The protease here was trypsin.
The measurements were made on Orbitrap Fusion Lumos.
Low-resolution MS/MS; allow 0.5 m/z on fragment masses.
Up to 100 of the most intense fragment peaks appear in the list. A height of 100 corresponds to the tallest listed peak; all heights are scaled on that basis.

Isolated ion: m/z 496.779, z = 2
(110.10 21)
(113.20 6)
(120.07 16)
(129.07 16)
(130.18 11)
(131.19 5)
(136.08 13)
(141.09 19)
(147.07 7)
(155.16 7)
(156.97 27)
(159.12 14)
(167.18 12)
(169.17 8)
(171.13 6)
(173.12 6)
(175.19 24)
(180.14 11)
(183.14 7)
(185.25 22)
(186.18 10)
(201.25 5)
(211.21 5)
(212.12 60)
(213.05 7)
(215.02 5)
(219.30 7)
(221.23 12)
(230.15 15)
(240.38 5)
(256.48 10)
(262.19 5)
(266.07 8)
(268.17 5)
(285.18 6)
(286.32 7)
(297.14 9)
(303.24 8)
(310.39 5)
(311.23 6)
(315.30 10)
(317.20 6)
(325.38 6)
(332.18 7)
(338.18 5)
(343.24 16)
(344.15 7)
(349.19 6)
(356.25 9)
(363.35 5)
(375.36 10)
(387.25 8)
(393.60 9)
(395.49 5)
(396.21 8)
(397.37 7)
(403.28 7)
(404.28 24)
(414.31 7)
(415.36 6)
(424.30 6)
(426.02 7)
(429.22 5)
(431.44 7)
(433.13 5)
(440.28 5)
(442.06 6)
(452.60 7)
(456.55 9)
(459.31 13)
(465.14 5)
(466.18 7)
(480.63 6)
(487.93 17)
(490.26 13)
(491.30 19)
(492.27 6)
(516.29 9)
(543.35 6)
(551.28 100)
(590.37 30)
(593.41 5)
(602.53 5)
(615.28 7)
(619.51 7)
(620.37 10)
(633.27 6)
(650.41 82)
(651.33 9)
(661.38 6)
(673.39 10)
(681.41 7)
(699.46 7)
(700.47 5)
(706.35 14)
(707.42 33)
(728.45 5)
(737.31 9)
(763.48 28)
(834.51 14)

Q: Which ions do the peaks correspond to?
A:
y4: 551.28
y5: 650.41
b3-18: 212.12
y6: 763.48
y3: 404.28
y1: 175.19
b2-18: 141.09
p-18^2: 487.93
b4: 343.24
Imm-F: 120.07
b3: 230.15
b2: 159.12
y7: 834.51
y5 iso1: 651.33
y3-17: 387.25
y2: 303.24
a5: 414.31
y2-18: 285.18
b5-18: 424.30

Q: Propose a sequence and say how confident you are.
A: GTALVFTQR
Match probability: 99%

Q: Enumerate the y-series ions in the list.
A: y1, y2, y3, y4, y5, y6 and y7.

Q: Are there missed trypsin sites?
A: No missed sites.

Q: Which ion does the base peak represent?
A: The signal at m/z 551.28 is annotated y4: the last 4 residues (FTQR), charge 1+.